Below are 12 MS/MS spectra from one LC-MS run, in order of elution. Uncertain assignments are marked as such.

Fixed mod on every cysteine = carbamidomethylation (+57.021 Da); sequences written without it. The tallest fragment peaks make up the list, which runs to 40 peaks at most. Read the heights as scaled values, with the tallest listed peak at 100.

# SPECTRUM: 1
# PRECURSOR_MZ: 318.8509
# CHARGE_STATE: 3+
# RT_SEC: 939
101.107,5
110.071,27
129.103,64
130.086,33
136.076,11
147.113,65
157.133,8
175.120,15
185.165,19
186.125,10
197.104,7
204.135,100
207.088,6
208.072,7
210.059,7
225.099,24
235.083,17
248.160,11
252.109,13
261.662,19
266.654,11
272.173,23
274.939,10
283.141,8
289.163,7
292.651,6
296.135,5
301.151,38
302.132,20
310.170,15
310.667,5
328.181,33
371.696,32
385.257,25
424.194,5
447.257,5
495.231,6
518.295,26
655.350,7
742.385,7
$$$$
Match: VISHAQATK
Reliability: confident, 99%
PTMs: none
Peaks accounted for: 101.107 imm. K, 110.071 imm. H, 129.103 y1-H2O, 130.086 y1-NH3, 147.113 y1, 185.165 a2, 248.160 y2, 283.141 internal QAT-H2O, 296.135 internal SHA, 301.151 internal QAT, 328.181 y6^2+, 371.696 y7^2+, 424.194 internal SHAQ, 447.257 y4, 518.295 y5, 655.350 y6, 742.385 y7

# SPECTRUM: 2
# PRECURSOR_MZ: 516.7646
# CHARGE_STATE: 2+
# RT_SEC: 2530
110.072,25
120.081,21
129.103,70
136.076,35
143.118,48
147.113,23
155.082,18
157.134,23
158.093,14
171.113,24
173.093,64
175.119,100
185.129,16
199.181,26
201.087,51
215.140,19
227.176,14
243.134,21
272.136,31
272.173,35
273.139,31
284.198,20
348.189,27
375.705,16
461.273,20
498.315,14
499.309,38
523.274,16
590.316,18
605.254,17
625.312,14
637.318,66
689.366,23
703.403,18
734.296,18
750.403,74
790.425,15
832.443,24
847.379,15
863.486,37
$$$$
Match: AEELEISNK
Reliability: confident, 99%
PTMs: none
Peaks accounted for: 129.103 y1-H2O, 147.113 y1, 173.093 a2, 201.087 b2, 348.189 y3, 461.273 y4, 590.316 y5, 703.403 y6, 832.443 y7
Probable co-eluting peptide: GLLLNNHPR, charge 2, m/z 517.30; its peaks: 171.113 b2, 175.119 y1, 272.173 y2, 284.198 b3, 523.274 y4, 637.318 y5, 750.403 y6, 863.486 y7

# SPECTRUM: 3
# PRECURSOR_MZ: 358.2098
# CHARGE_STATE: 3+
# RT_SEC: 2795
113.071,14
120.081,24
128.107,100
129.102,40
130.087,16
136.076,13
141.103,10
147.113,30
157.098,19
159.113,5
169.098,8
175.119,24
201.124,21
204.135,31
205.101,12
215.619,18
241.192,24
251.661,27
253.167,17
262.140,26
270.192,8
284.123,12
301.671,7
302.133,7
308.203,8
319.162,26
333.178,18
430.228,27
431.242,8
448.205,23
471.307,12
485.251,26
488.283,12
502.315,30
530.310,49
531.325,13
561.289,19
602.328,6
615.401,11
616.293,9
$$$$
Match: IRPYLPADK
Reliability: confident, 99%
PTMs: none
Peaks accounted for: 129.102 y1-H2O, 130.087 y1-NH3, 136.076 imm. Y, 147.113 y1, 175.119 b3-H2O^2+, 215.619 y4^2+, 253.167 b2-NH3, 262.140 y2, 270.192 b2, 284.123 internal PAD, 333.178 y3, 430.228 y4, 502.315 a4, 530.310 b4

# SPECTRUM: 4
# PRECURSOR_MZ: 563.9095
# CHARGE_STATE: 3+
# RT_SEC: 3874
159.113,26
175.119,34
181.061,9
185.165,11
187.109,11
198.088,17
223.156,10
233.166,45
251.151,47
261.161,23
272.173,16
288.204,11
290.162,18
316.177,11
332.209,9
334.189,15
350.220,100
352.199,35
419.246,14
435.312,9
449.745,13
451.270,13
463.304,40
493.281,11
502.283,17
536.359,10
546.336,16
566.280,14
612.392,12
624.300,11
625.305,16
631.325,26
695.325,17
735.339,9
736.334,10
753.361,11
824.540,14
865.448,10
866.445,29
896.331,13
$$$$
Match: MKQMM[+15.9949]DDVEM[+15.9949]MIR
Reliability: doubtful, 35%
Next best: MKQM[+15.9949]MDDVEM[+15.9949]MIR (doubtful, 35%); M[+15.9949]KQMMDDVEM[+15.9949]MIR (doubtful, 15%); another sequence or form (doubtful, 15%)
Positional isomers that this scan does not fully resolve.
Peaks accounted for (first sequence): 175.119 y1, 288.204 y2, 419.246 y3, 502.283 y4-CH4SO, 566.280 y4, 631.325 y5-CH4SO, 695.325 y5, 896.331 b7

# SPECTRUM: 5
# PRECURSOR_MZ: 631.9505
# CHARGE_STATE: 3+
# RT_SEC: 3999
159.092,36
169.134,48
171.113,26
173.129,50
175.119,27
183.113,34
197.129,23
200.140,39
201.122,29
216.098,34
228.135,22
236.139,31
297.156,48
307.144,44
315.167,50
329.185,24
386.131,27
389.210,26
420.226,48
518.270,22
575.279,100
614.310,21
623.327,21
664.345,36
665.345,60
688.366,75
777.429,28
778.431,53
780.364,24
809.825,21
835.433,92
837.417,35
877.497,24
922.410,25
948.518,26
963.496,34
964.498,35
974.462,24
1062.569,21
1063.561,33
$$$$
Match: GDYPVECVHTMANICK
Reliability: tentative, 60%
Next best: another sequence or form (tentative, 40%)
Peaks accounted for: 307.144 y2, 420.226 y3, 974.462 y8
Probable co-eluting peptide: VTNLFIGENQK, charge 2, m/z 631.84; its peaks: 201.122 b2, 315.167 b3, 575.279 y5, 688.366 y6, 835.433 y7, 948.518 y8

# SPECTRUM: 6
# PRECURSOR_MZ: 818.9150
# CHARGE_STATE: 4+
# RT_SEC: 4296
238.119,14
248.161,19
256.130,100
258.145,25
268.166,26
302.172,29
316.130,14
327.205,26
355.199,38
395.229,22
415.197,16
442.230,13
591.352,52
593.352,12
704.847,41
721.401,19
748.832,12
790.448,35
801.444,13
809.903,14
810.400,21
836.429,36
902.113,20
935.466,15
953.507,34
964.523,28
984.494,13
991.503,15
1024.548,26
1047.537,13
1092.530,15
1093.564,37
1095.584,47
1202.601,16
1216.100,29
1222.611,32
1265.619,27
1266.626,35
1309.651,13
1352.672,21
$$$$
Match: TISPAVSSVSSYSTHTAHGGHIAAYGAAPVFTK
Reliability: fairly confident, 90%
PTMs: none
Peaks accounted for: 238.119 internal SPA-H2O, 248.161 y2, 256.130 internal SPA, 258.145 internal AVS, 268.166 internal PAV, 302.172 b3, 355.199 internal SPAV, 395.229 y3, 442.230 internal PAVSS, 591.352 y5, 790.448 y8, 902.113 y27^3+, 953.507 y9, 1024.548 y10, 1047.537 y21^2+, 1095.584 y11, 1216.100 y24^2+, 1265.619 y25^2+, 1266.626 b13, 1352.672 y27^2+
Probable co-eluting peptide: DLWEEKDQYGVVR, charge 2, m/z 818.90; its peaks: 415.197 b3, 721.401 y6, 836.429 y7, 964.523 y8, 1093.564 y9, 1222.611 y10

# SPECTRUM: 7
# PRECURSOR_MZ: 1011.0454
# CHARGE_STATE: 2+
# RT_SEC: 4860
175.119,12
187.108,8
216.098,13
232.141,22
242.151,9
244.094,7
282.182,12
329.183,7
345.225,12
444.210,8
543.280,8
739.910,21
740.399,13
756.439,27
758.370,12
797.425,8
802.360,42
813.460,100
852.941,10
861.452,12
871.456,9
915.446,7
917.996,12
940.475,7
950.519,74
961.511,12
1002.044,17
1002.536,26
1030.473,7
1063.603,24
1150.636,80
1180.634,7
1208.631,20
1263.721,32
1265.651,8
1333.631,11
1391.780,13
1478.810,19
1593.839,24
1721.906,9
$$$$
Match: VSIQDSQISLHGPNSIIGR
Reliability: confident, 99%
PTMs: none
Peaks accounted for: 175.119 y1, 187.108 b2, 232.141 y2, 242.151 internal IQ, 244.094 internal QD, 282.182 b3-H2O, 329.183 internal SIQ, 345.225 y3, 444.210 internal SIQD, 543.280 b5, 739.910 y14^2+, 756.439 y7, 758.370 b7, 797.425 y15^2+, 813.460 y8, 852.941 y16-NH3^2+, 861.452 y16^2+, 871.456 b8, 917.996 y17^2+, 940.475 b9-H2O, 950.519 y9, 961.511 y18^2+, 1002.044 precursor-H2O^2+, 1002.536 precursor-NH3^2+, 1063.603 y10, 1150.636 y11, 1180.634 a11, 1208.631 b11, 1263.721 y12, 1265.651 b12, 1391.780 y13, 1478.810 y14, 1593.839 y15, 1721.906 y16
Probable co-eluting peptide: NTGAEDVGFVDIPEGDEQK, charge 2, m/z 1010.46; its peaks: 216.098 b2, 802.360 y7, 915.446 y8, 1030.473 y9, 1333.631 y12

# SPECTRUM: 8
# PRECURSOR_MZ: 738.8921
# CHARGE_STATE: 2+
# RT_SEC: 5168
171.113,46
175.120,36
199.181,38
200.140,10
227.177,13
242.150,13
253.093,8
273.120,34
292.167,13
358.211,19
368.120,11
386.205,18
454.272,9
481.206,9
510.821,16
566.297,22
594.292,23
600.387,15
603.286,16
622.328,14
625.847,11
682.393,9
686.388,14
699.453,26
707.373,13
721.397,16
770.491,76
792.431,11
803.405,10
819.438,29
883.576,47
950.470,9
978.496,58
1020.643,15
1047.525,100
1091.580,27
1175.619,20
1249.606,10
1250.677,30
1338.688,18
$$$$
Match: ASNLLGEAVTTAAMK
Reliability: fairly confident, 90%
PTMs: none
Peaks accounted for: 273.120 b3, 358.211 a4, 386.205 b4, 622.328 y6, 721.397 y7, 792.431 y8, 978.496 y10, 1091.580 y11
Probable co-eluting peptide: VAATEEYLYKPFSIGENGAR, charge 3, m/z 739.04; its peaks: 171.113 b2, 175.120 y1, 242.150 b3, 603.286 y6, 803.405 y8, 950.470 y9, 1047.525 y10, 1175.619 y11, 1338.688 y12

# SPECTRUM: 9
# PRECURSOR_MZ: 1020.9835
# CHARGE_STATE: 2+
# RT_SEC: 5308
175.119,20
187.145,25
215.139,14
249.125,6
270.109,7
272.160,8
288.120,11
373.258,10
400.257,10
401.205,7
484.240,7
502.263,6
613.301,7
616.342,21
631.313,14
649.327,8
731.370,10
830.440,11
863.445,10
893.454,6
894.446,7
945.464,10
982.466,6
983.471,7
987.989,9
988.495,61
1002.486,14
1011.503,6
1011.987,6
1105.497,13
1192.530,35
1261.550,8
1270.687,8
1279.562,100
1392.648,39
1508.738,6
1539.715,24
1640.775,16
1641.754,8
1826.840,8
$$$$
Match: TLGETFISSCDVDQDVVR
Reliability: confident, 99%
PTMs: only the fixed ones
Peaks accounted for: 175.119 y1, 187.145 a2, 215.139 b2, 249.125 internal TF, 270.109 internal GET-H2O, 272.160 b3, 288.120 internal GET, 373.258 y3, 401.205 b4, 484.240 b5-H2O, 616.342 y5, 631.313 b6-H2O, 649.327 b6, 731.370 y6, 830.440 y7, 945.464 y8, 1011.987 precursor-H2O^2+, 1105.497 y9, 1192.530 y10, 1261.550 y11-H2O, 1279.562 y11, 1392.648 y12, 1539.715 y13, 1640.775 y14, 1826.840 y16

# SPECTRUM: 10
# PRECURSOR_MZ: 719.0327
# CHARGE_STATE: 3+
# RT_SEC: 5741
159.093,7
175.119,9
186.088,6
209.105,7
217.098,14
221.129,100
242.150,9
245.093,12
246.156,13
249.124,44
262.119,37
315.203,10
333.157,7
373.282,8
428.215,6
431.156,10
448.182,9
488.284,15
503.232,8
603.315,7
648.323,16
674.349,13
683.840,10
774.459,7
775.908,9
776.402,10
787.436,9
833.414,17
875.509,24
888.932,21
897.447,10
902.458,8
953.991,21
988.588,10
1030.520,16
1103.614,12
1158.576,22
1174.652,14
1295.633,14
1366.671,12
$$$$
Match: TFLQDAIAHQQDIADLEAR
Reliability: confident, 99%
PTMs: none
Peaks accounted for: 175.119 y1, 209.105 internal AH, 221.129 a2, 242.150 internal LQ, 246.156 y2, 249.124 b2, 428.215 internal LQDA, 488.284 y4, 603.315 y5, 648.323 y11^2+, 674.349 y6, 683.840 y12^2+, 775.908 y14^2+, 787.436 y7, 833.414 y15^2+, 888.932 y16-NH3^2+, 897.447 y16^2+, 902.458 y8, 953.991 y17^2+, 1030.520 y9, 1158.576 y10, 1295.633 y11, 1366.671 y12
Probable co-eluting peptide: FNADITCQILLK, charge 2, m/z 718.39; its peaks: 262.119 b2, 333.157 b3, 373.282 y3, 448.182 b4, 774.459 y6, 875.509 y7, 988.588 y8, 1103.614 y9, 1174.652 y10

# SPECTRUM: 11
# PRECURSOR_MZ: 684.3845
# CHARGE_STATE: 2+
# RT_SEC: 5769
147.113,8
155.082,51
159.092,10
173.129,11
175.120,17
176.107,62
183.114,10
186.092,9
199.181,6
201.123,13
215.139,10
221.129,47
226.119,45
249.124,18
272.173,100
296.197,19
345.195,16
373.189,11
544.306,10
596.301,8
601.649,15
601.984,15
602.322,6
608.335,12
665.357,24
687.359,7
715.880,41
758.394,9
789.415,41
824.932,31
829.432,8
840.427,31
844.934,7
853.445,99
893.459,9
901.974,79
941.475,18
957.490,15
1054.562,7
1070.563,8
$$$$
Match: VTLLTPFQGYTK
Reliability: fairly confident, 90%
PTMs: none
Peaks accounted for: 147.113 y1, 173.129 a2, 183.114 b2-H2O, 201.123 b2, 296.197 b3-H2O, 596.301 y5, 840.427 y7, 941.475 y8, 1054.562 y9

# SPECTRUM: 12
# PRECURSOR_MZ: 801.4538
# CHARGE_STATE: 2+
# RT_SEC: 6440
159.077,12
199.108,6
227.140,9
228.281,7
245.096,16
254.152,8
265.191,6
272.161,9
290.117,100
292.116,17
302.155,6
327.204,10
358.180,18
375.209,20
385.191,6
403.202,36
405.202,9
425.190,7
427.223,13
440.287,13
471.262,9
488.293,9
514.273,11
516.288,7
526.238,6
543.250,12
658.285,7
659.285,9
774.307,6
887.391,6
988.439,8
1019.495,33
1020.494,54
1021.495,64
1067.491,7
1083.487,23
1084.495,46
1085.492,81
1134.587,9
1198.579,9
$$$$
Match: GVLGFSTLTLVPNQR
Reliability: tentative, 60%
Next best: another sequence or form (tentative, 40%)
Peaks accounted for: 327.204 b4, 514.273 y4
Probable co-eluting peptide: TGMLLPTLDMTMM[+15.9949]K, charge 2, m/z 799.89; its peaks: 159.077 b2, 290.117 b3, 403.202 b4, 425.190 y3, 516.288 b5, 526.238 y4, 1083.487 y9

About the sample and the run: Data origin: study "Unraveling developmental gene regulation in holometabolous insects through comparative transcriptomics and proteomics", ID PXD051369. Derived from Bombyx mori. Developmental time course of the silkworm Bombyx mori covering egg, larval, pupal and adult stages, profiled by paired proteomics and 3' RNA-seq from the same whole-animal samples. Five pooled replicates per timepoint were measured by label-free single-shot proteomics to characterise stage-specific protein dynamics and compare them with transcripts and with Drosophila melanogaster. Recorded for this sample: material: whole animal; time: pupa, day 3 post-pupation; stage: pupa. Enzyme used for proteolysis: trypsin. Acquired on Orbitrap Exploris 480 with HCD.